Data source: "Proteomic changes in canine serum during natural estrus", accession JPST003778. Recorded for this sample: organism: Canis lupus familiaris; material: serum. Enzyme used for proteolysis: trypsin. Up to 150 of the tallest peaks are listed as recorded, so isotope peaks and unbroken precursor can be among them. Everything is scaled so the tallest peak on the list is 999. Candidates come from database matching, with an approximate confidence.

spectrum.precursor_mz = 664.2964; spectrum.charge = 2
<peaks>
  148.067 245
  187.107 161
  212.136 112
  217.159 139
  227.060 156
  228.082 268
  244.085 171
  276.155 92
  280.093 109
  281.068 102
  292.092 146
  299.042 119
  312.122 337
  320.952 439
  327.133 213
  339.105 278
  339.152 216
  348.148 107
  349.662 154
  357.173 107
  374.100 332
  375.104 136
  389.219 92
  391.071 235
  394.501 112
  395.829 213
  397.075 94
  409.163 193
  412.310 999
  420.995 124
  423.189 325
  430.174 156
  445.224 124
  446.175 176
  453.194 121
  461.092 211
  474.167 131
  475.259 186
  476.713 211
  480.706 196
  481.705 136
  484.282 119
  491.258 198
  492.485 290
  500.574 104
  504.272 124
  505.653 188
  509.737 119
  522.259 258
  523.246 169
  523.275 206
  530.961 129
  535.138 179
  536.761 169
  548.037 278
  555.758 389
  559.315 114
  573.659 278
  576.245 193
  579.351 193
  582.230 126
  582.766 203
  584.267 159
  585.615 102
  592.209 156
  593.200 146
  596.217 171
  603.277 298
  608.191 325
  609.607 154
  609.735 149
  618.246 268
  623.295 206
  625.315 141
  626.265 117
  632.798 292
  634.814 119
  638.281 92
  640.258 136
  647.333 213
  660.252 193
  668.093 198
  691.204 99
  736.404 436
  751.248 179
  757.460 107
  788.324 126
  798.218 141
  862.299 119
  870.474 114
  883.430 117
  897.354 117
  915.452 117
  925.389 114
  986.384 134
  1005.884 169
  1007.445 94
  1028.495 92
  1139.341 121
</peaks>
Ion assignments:
276.155: y2 +EK
423.189: y3 +M(ox)
522.259: y4 +V
623.295: y5 +T
736.404: y6 +L
883.430: y7 +M(ox)
592.209: b5
788.324: b7-H2O
Peptide candidates:
1. SNQDM(ox)LTVM(ox)EK (0.90)
PTMs: oxidation on M5 and oxidation on M9
Molecular formula: C52H90N14O22S2
Calculated monoisotopic mass: 1326.5796 Da
Matched intensity: 9%
Bond coverage: 6 of 10
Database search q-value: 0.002
Neutral mass: 1326.578 Da
Stretches of unproven order: S1-D4, E10-K11